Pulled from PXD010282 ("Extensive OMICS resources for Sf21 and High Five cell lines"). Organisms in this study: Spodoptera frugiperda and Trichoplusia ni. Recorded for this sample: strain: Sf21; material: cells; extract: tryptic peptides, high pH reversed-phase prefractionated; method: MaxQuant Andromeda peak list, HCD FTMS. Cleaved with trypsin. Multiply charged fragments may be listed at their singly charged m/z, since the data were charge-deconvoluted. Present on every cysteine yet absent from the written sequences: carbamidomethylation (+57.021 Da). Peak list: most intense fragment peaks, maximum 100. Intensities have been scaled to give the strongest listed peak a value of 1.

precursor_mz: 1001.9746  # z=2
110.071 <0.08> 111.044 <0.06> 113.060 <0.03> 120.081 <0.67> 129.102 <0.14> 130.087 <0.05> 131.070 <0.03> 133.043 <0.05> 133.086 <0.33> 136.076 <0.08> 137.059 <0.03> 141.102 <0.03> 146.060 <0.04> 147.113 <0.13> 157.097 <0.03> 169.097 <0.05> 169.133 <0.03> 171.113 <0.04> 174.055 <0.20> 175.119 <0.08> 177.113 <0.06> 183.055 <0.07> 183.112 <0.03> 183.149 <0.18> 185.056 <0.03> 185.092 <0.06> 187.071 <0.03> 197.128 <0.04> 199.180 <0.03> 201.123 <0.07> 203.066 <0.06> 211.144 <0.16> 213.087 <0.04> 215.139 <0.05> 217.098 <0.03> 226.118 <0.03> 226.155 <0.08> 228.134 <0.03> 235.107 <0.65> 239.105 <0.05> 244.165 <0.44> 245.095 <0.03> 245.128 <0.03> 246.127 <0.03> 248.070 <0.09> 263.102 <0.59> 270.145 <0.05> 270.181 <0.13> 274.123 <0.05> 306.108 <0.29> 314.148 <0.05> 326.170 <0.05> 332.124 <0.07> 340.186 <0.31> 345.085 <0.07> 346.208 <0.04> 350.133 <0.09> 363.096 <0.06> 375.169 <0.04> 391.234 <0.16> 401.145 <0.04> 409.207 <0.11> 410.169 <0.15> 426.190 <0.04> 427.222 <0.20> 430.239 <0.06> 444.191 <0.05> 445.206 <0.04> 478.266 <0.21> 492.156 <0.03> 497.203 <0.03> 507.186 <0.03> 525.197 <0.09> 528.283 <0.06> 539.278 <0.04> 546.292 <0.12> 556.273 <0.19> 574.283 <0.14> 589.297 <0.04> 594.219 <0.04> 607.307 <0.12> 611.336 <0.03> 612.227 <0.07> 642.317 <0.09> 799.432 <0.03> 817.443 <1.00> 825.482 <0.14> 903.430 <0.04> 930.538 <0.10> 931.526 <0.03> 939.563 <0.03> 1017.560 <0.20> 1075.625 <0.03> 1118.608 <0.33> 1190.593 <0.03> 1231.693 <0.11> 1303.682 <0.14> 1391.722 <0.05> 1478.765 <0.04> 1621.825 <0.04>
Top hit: DFFDSCLTSIPIESFPK, high
PTMs: only the fixed ones
Chemical formula: C92H135N19O29S
Error: -2.4 ppm
Intensity explained: 65%
Bond coverage: 13 of 16
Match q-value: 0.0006
Protein's organism: Spodoptera frugiperda
Measured neutral mass: 2001.935 Da
Order not shown by the fragments: D1-F2, S9-I10, P11-I12
Matched peaks:
m/z 120.081: Imm-F
m/z 129.102: y1-H2O
m/z 130.087: y1-NH3
m/z 133.043: Imm-C(cam)
m/z 147.113: y1
m/z 183.112: int. SI-H2O
m/z 183.149: int. IP-CO
m/z 185.056: int. DS-H2O
m/z 197.128: int. LT-H2O
m/z 201.123: int. SI
m/z 203.066: int. DS
m/z 211.144: int. IP
m/z 215.139: int. LT
m/z 226.155: y2-H2O
m/z 235.107: a2
m/z 244.165: y2
m/z 245.095: b2-H2O
m/z 245.128: int. FP
m/z 246.127: int. CL-CO
m/z 248.070: int. SC
m/z 263.102: b2
m/z 274.123: int. CL
m/z 332.124: int. FDS-H2O
m/z 340.186: int. PIE
m/z 345.085: int. DSC-H2O
m/z 350.133: int. FDS
m/z 363.096: int. DSC
m/z 375.169: int. CLT
m/z 391.234: y3
m/z 410.169: b3
m/z 478.266: y4
m/z 497.203: a4
m/z 507.186: b4-H2O
m/z 525.197: b4
m/z 574.283: int. PIESF
m/z 589.297: y5-H2O
m/z 594.219: b5-H2O
m/z 607.307: y5
m/z 612.227: b5
m/z 799.432: y7-H2O
m/z 817.443: y7
m/z 1017.560: y9
m/z 1118.608: y10
m/z 1231.693: y11
m/z 1391.722: y12
m/z 1478.765: y13